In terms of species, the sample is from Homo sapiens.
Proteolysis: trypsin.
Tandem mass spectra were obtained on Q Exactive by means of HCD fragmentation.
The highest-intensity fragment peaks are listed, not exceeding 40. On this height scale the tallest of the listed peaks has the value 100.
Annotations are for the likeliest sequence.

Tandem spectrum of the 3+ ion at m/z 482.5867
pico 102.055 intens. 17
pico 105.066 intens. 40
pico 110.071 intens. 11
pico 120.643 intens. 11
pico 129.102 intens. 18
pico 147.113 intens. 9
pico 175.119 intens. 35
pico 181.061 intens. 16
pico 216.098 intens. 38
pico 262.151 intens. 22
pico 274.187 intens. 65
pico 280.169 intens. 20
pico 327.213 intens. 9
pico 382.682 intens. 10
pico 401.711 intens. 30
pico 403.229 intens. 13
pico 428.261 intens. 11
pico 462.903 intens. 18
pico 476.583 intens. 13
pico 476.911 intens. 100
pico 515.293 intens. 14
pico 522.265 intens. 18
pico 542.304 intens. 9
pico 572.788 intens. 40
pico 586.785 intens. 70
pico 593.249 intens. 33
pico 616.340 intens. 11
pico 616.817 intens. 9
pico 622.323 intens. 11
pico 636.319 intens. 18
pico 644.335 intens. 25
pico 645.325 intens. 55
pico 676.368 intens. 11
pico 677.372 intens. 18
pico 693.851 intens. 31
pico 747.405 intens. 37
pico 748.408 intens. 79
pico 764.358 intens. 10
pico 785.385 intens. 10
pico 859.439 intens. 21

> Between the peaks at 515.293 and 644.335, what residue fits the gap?
The step is 129.042; glutamate (E) has residue mass 129.043 and matches it.

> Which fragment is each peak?
y1 at 175.12, y2 at 274.19, y3 at 403.23, y4++ at 280.17, y6++ at 401.71, y10++ at 616.82, y11++ at 645.33, b3 at 327.21, b4 at 428.26, b5 at 515.29, b6 at 644.34, b9++ at 522.27, b10++ at 586.79, b11++ at 636.32, y4-NH3 at 542.30, y6-NH3 at 785.39, a6 at 616.34, precursor-H2O+++ at 476.58, precursor-NH3+++ at 476.91, imm. E at 102.06

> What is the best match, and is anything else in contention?
- RGITSENEREVR (0.99)